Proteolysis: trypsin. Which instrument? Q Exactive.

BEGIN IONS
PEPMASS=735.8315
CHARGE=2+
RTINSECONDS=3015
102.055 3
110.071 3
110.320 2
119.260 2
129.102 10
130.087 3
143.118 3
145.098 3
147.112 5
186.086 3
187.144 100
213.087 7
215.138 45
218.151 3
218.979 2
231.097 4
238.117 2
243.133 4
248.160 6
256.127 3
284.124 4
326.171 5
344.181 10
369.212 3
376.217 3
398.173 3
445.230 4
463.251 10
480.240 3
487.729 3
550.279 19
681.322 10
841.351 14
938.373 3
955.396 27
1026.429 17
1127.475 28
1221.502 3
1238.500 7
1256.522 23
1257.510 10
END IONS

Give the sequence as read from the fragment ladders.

Taking the precursor at m/z 735.8315 with its charge of 2+, we get a neutral mass of 1469.648 Da.

Start at 19.018 (water plus a proton) and follow the y series from the C-terminus:
y1 147.112: +128.094 = K
y2 248.160: +101.048 = T
y3 376.217: +128.057 = Q
y4 463.251: +87.034 = S
y5 550.279: +87.028 = S
y6 681.322: +131.043 = M
y7 841.351: +160.029 = C(+57.02)
y8 955.396: +114.045 = N
y9 1026.429: +71.033 = A
y10 1127.475: +101.046 = T
y11 1256.522: +129.047 = E
From the last y ion up to MH+: 214.13 = a gap that may be L/I + T (this step gives no order)

b series, N-terminal residue first, counted from a proton (1.007):
b2 215.138: +214.131 = a gap that may be L/I + T (this step gives no order)
b3 344.181: +129.043 = E
b4 445.230: +101.049 = T

Reading, N- to C-terminus: [214.131 Da]ETANC[Carbamidomethyl]MSSQTK (unresolved stretches are given as masses).

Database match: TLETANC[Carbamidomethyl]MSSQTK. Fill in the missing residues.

The gap of 214.131 is TL, calculated 214.132.
The peptide's calculated mass is 1469.649 Da.

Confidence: very strong, 99%
Annotated peaks: 102.055 = immonium E; 129.102 = y1-H2O; 130.087 = y1-NH3; 147.112 = y1; 186.086 = int. AN; 187.144 = a2; 213.087 = int. ET-H2O; 215.138 = b2; 231.097 = int. ET; 243.133 = int. LE; 248.160 = y2; 326.171 = b3-H2O; 344.181 = b3; 376.217 = y3; 445.230 = b4; 463.251 = y4; 550.279 = y5; 681.322 = y6; 841.351 = y7; 938.373 = y8-NH3; 955.396 = y8; 1026.429 = y9; 1127.475 = y10; 1238.500 = y11-H2O; 1256.522 = y11